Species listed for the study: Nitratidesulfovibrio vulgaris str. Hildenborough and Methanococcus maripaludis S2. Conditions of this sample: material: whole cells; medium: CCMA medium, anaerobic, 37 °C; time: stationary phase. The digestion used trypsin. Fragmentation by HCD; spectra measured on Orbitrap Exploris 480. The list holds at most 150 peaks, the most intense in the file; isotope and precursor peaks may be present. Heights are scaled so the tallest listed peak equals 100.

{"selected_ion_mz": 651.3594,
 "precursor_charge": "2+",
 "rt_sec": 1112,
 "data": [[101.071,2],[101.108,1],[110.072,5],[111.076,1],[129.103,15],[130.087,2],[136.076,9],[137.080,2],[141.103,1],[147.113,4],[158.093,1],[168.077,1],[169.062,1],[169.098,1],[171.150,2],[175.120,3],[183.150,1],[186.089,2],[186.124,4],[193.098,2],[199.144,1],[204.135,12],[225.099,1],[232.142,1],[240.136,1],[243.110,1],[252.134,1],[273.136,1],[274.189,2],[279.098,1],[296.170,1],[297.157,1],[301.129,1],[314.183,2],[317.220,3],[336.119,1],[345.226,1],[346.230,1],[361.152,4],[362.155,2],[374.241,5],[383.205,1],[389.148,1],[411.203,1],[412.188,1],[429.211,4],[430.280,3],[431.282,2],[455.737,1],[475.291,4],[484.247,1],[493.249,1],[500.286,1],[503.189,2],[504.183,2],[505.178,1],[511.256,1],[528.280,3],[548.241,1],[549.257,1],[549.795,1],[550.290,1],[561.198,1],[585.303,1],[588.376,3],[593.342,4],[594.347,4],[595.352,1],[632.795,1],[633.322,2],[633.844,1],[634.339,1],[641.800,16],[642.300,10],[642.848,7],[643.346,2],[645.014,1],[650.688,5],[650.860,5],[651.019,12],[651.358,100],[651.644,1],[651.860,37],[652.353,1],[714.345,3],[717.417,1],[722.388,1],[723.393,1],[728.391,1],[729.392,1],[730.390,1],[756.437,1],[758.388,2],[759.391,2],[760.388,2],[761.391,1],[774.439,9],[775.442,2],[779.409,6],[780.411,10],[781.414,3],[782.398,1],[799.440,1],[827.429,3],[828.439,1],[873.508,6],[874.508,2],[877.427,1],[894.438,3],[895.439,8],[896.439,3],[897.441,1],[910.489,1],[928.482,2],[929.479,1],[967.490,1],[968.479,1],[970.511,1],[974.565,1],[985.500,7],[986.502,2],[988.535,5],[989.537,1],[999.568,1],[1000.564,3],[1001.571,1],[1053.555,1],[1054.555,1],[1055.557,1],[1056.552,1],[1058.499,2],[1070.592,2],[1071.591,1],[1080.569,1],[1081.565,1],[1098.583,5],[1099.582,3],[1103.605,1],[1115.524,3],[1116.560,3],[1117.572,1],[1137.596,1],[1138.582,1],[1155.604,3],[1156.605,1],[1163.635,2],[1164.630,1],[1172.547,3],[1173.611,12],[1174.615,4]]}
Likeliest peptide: KGQDVGELTGLGK
Assignment confidence: secure, 99%
PTMs: none; Molecular formula: C55H96N16O20; Share of listed intensity explained: 60%; Bond coverage: 12 of 12; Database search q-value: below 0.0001; Observed mass: 1300.704 Da; Residues whose order the peaks leave open: none
What each peak is: Q immonium (101.071), a1 (101.108), y1-H2O (129.103), y1-NH3 (130.087), y1 (147.113), b2-NH3 (169.098), b2 (186.124), y2 (204.135), b3-H2O (296.170), b3-NH3 (297.157), b3 (314.183), y3 (317.220), y4 (374.241), b4-H2O (411.203), b4-NH3 (412.188), b4 (429.211), b9-H2O++ (455.737), y5 (475.291), b10-H2O++ (484.247), b10++ (493.249), a5 (500.286), b5-NH3 (511.256), b5 (528.280), b11++ (549.795), b6 (585.303), y6 (588.376), p-NH3++ (642.848), p-NH3++ isotope (643.346), p++ (651.358), p++ isotope (651.860), b7 (714.345), y7 (717.417), y8 (774.439), y8 isotope (775.442), b8 (827.429), b8 isotope (828.439), y9 (873.508), y9 isotope (874.508), b9 (928.482), b9 isotope (929.479), b10-H2O (967.490), b10-NH3 (968.479), b10 (985.500), b10 isotope (986.502), y10 (988.535), y10 isotope (989.537), a11 (1070.592), a11 isotope (1071.591), b11-H2O (1080.569), b11-H2O isotope (1081.565), b11 (1098.583), b11 isotope (1099.582), b12-H2O (1137.596), b12-NH3 (1138.582), b12 (1155.604), b12 isotope (1156.605), y12 (1173.611), y12 isotope (1174.615)
Probable second peptide in the scan: QGGYDGEYGVVR/2 at m/z 650.31, with y1 (175.120), b2 (186.089), b3 (243.110), y2 (274.189), y4 (430.280), y5 (593.342), y6 (722.388), y7 (779.409), y8 (894.438)